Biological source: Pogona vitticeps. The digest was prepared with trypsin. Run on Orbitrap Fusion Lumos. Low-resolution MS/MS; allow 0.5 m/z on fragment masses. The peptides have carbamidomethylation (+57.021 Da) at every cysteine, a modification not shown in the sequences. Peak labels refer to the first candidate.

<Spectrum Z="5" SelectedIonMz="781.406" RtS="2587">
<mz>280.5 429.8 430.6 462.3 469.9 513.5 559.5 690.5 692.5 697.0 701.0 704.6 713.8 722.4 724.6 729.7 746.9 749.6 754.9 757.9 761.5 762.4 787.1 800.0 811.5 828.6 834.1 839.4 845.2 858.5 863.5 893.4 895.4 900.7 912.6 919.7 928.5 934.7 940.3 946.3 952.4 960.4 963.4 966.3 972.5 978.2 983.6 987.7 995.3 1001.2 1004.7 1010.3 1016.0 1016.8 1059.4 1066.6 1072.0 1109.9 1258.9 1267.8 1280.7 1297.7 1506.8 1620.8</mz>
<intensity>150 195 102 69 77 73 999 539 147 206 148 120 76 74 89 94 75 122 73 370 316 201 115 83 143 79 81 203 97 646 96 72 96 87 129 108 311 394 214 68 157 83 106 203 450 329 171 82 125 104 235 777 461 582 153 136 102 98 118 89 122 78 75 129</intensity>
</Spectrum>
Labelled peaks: y4 (462.3), y5 (559.5), y5++ (280.5), y6 (690.5), y7 (761.5), y8 (858.5), y8++ (429.8), y9 (972.5), b7 (828.6), b12 (1297.7), b13++ (713.8), b23+++ (845.2), b26+++ (940.3), b27+++ (978.2), b28+++ (1016.0), b30+++ (1072.0), b7-NH3 (811.5), b12-NH3 (1280.7), y7 isotope (762.4)
Best match: QQSINKETPSALKPSITKQQSHTPSTLNPAMPASER (90%)
PTMs: none; Chemical formula: C165H276N50O57S; Protein match: Ras/Rap GTPase-activating protein SynGAP isoform X1 (SYNGAP1, A0ABM5FCV5); Protein positions: 1031-1066